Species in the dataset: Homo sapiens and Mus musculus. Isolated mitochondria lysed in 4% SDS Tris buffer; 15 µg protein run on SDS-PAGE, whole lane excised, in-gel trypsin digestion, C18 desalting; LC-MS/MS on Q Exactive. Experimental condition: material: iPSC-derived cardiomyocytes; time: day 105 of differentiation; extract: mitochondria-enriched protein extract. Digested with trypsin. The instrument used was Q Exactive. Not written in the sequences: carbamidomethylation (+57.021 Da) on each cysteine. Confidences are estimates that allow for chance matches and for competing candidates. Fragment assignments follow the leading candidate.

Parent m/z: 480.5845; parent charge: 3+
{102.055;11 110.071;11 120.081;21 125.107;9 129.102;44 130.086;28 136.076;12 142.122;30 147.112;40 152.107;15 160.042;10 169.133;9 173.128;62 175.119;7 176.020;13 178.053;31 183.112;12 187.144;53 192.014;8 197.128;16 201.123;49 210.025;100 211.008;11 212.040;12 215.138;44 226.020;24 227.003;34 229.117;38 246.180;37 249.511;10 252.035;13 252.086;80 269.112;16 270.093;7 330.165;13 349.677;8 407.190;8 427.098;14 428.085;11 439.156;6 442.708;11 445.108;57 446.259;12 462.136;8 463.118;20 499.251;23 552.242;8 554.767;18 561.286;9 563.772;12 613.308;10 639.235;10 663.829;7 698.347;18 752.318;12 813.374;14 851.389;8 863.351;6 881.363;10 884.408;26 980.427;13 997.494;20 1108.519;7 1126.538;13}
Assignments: 147.112 = y1, 246.180 = y2, 446.259 = y4, 561.286 = y5, 698.347 = y6, 349.677 = y6(2+), 813.374 = y7, 407.190 = y7(2+), 884.408 = y8, 442.708 = y8(2+), 997.494 = y9, 499.251 = y9(2+), 1126.538 = y10, 563.772 = y10(2+), 613.308 = y11(2+), 663.829 = y12(2+), 215.138 = b2, 129.102 = y1-H2O, 130.086 = y1-NH3, 1108.519 = y10-H2O, 554.767 = y10-H2O(2+), 197.128 = b2-H2O, 187.144 = a2, 330.165 = TVE internal, 439.156 = ADHD internal, 102.055 = imm E, 110.071 = imm H
Candidate: LTVELADHDAEVK, 0.99
Modifications: none | Chemical formula: C62H102N16O23 | Theoretical neutral mass: 1438.7304 Da | Precursor mass error: +0.9 ppm | Intensity explained: 39% | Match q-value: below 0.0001 | Protein: Myosin-binding protein C, cardiac-type (MYBPC3, Q14896) | Residues: 383-395 | Taxon: Homo sapiens | Observed mass: 1438.732 Da